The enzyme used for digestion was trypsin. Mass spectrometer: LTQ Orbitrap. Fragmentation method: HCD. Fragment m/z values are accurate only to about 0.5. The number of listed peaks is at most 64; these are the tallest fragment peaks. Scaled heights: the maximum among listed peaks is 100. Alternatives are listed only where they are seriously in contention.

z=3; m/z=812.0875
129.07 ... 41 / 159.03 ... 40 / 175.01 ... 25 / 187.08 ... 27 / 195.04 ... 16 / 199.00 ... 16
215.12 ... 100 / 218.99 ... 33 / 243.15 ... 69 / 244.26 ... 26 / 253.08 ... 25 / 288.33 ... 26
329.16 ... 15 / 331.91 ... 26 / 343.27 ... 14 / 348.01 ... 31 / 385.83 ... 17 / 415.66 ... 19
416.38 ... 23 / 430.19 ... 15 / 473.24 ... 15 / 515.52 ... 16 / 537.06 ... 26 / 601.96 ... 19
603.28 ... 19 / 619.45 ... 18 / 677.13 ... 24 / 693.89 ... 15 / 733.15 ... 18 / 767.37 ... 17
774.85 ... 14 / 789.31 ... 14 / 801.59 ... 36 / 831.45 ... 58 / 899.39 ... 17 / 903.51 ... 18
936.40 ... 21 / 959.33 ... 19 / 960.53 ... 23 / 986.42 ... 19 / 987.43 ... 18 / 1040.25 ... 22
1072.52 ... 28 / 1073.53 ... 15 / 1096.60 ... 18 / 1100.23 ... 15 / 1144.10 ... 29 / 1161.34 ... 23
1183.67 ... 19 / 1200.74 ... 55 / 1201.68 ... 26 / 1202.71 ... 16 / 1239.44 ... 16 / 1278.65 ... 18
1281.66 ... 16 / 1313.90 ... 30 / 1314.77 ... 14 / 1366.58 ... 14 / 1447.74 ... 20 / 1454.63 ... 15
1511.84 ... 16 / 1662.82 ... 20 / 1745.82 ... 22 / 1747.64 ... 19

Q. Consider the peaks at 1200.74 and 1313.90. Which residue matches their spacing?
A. The distance between the peaks is 113.16, which fits the residue mass of leucine or isoleucine (L/I), 113.08.

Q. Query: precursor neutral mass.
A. Result 2433.241 Da; calc: (m/z − 1.00728) × 3.

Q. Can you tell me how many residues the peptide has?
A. 22 amino acid residues.

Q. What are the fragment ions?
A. {"175.01": "y1", "215.12": "a2", "243.15": "b2", "288.33": "y2", "416.38": "y3", "537.06": "y9++", "693.89": "y19+++", "831.45": "y7", "903.51": "b8-H2O", "1040.25": "y19++", "1072.52": "y9", "1073.53": "y9 M+1", "1096.60": "y20++", "1161.34": "y21++", "1183.67": "y11-NH3", "1200.74": "y11", "1201.68": "y11 M+1", "1313.90": "y12", "1314.77": "y12 M+1"}

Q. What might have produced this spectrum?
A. LEISDEFSEAIGALKGNEDKLR - very strong

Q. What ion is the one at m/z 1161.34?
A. The peak at m/z 1161.34 comes from y21++, that is, the last 21 residues (EISDEFSEAIGALKGNEDKLR), charge 2+.

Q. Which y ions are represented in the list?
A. y1, y2, y3, y7, y9, y11, y12, y19, y20 and y21.

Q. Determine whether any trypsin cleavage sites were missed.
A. The peptide has 2, after K15 and K20.